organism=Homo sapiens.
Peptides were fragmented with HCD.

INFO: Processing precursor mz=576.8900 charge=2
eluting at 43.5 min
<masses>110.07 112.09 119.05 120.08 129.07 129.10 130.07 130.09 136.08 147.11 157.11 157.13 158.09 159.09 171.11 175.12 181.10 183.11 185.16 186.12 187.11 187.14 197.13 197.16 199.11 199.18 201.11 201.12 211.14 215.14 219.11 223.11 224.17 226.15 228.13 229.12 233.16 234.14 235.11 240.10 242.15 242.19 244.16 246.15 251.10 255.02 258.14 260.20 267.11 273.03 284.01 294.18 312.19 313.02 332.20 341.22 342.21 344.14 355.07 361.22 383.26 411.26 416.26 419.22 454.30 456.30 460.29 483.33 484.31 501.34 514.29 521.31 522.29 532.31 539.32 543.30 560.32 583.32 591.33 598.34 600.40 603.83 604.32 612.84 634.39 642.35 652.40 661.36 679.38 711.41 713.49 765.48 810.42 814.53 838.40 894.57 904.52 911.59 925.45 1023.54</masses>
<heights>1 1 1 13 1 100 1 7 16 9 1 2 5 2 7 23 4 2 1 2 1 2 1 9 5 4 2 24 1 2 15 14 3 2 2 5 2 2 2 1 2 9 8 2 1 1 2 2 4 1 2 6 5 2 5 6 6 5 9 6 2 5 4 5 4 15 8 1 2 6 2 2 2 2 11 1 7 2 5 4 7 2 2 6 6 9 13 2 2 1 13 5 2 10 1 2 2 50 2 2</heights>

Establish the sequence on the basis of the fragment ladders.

Precursor record: m/z 576.8900 | charge 2+ | neutral mass 1151.765 Da.

y-ion ladder, read starting at the C-terminus, from H2O plus a proton (19.018):
y1 147.11: +128.09 = K
y2 260.20: +113.09 = L/I
y4 501.34: +241.14 = a gap (could be L/I + Q, in either order)
y5 600.40: +99.06 = V
y6 713.49: +113.09 = L/I
y7 814.53: +101.04 = T
y8 911.59: +97.06 = P
What remains between the final y ion and the whole peptide (MH+)? 241.18 = a gap (could be K + L/I, in either order)

Reading, N- to C-terminus: <241.18>PTLV<241.14>LK (unresolved stretches are given as masses). Leu and Ile weigh the same, so both are written L.

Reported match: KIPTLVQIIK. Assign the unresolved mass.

241.18 = KI (calculated 241.179)
241.14 = QI (calculated 241.143)
Whole peptide: calculated 1151.764 Da, measured 1151.765.

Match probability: 99%
Peak annotations: 129.10 (y1-H2O), 130.09 (y1-NH3), 147.11 (y1), 224.17 (b2-H2O), 242.19 (b2), 260.20 (y2), 294.18 (int(IPT-H2O)), 312.19 (int(IPT)), 341.22 (int(LVQ)), 411.26 (int(PTLV)), 454.30 (int(LVQI)), 456.30 (y8 2+), 483.33 (y4-H2O), 484.31 (y4-NH3), 501.34 (y4), 539.32 (int(PTLVQ)), 600.40 (y5), 652.40 (int(PTLVQI)), 713.49 (y6), 814.53 (y7), 894.57 (y8-NH3), 911.59 (y8)